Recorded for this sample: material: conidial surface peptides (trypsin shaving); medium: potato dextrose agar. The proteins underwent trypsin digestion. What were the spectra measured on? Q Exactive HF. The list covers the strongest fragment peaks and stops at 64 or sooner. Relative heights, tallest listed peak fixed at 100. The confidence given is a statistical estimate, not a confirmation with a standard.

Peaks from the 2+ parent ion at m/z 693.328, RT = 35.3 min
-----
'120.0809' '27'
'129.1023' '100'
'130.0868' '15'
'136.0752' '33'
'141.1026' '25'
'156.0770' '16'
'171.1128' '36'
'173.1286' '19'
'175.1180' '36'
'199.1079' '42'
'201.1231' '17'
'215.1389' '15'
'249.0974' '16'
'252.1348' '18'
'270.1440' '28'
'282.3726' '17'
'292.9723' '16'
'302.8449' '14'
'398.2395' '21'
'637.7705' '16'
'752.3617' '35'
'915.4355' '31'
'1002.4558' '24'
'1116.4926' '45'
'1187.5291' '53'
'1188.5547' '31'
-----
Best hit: TPAGGSYSTAGFGGR
Certainty: probable, 90%
Modifications: none
Elemental formula: C59H88N18O21
Calculated mass: 1384.6371 Da
Intensity explained: 55%
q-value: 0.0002
Neutral mass: 1384.641 Da
Stretches of unproven order: T1-P2, S8-G14
Labelled peaks: 175.1180 y1, 752.3617 y8, 915.4355 y9, 1002.4558 y10, 1116.4926 y12, 1187.5291 y13, 199.1079 b2, 270.1440 b3, 252.1348 b3-18, 171.1128 a2, 120.0809 Imm-F, 136.0752 Imm-Y